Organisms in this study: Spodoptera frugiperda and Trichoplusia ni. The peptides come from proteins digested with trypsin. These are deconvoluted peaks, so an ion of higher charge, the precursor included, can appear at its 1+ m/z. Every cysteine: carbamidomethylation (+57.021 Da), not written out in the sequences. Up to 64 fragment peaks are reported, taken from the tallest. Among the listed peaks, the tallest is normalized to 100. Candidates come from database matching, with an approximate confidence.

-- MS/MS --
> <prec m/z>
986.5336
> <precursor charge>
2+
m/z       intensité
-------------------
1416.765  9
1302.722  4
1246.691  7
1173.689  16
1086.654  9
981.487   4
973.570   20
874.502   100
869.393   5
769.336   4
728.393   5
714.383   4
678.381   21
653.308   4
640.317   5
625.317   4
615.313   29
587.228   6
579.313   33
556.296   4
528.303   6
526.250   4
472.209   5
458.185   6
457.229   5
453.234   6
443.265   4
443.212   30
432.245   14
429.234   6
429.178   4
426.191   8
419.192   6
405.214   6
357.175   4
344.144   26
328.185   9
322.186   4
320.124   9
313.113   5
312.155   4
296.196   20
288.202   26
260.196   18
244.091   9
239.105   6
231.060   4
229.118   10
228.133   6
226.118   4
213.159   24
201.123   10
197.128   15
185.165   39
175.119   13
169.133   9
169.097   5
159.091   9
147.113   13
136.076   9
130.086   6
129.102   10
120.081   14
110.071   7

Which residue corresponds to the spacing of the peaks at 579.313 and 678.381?
Observed difference: 99.068. Matching residue: valine (V). Residue mass: 99.068.

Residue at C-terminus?
Lysine, i.e. K.

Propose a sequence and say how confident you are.
VIDDLNESLVPVVFGDIK, probability 0.99

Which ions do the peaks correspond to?
- 120.08: F immonium
- 129.10: y1-18
- 130.09: y1-17
- 147.11: y1
- 169.13: int(VP-28)
- 185.17: a2
- 197.13: int(VP)
- 201.12: int(SL)
- 213.16: b2
- 228.13: int(LN)
- 229.12: int(ID)
- 231.06: int(DD)
- 244.09: int(NE)
- 260.20: y2
- 296.20: int(VPV)
- 320.12: int(FGD)
- 328.19: b3
- 344.14: int(IDD)
- 357.18: int(LNE)
- 419.19: int(VFGD)
- 429.23: int(ESLV)
- 432.25: y4
- 443.21: b4
- 443.27: int(PVVF)
- 457.23: int(IDDL)
- 458.19: int(DDLN)
- 528.30: a5
- 556.30: b5
- 579.31: y5
- 615.31: int(PVVFGD)
- 653.31: b6-17
- 678.38: y6
- 869.39: b8-17
- 874.50: y8
- 973.57: y9
- 981.49: b9-18
- 1086.65: y10
- 1173.69: y11
- 1302.72: y12
- 1416.77: y13

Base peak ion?
That peak, m/z 874.502, is y8: the last 8 residues (PVVFGDIK), charge 1+.

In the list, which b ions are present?
b2, b3, b4 and b5.

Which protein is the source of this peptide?
Muscle-specific protein 300 kDa isoform X1 (LOC118265080, A0A9R0F4L3, Spodoptera frugiperda), residues 10375 to 10392 (shared; other genes: 1).

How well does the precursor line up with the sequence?
With a calculated m/z of 986.5355, the error comes to -1.9 ppm.